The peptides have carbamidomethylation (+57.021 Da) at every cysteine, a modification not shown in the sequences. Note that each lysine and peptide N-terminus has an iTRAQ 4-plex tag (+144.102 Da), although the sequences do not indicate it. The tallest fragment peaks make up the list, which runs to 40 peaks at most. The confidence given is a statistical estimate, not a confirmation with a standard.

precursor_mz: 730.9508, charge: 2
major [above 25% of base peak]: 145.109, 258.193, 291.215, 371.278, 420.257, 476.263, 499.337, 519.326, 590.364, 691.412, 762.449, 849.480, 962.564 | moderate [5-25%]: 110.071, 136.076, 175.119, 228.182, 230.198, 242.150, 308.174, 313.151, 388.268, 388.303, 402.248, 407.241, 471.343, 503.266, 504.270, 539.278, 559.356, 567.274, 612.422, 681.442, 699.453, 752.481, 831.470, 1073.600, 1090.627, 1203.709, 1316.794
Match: LLQLSATAVEK
How sure: firm, 99%
Not ruled out: nothing close
Mods: only the fixed ones; Monoisotopic mass: 1459.8854 Da; Precursor mass error: +1.2 ppm; Intensity explained: 78%; Protein match: A-kinase anchor protein 3 (Akap3, O88987); Species: Mus musculus; Neutral mass: 1459.887 Da
Interpreted peaks:
145.109: whole tag
230.198: a1
242.150: int LQ
258.193: b1
291.215: y1
371.278: b2
402.248: y2-H2O
420.257: y2
471.343: a3
499.337: b3
519.326: y3
590.364: y4
612.422: b4
681.442: b5-H2O
691.412: y5
699.453: b5
752.481: b6-H2O
762.449: y6
831.470: y7-H2O
849.480: y7
962.564: y8
1073.600: y9-NH3
1090.627: y9
1203.709: y10

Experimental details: Sample source (organism): Mus musculus. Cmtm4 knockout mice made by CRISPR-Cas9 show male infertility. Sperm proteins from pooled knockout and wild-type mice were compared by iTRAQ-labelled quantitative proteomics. Sample details: material: sperm; itraq mix: Cmtm4 knockout and wild type. Digestion protease: trypsin. The mass spectrometer was Q Exactive.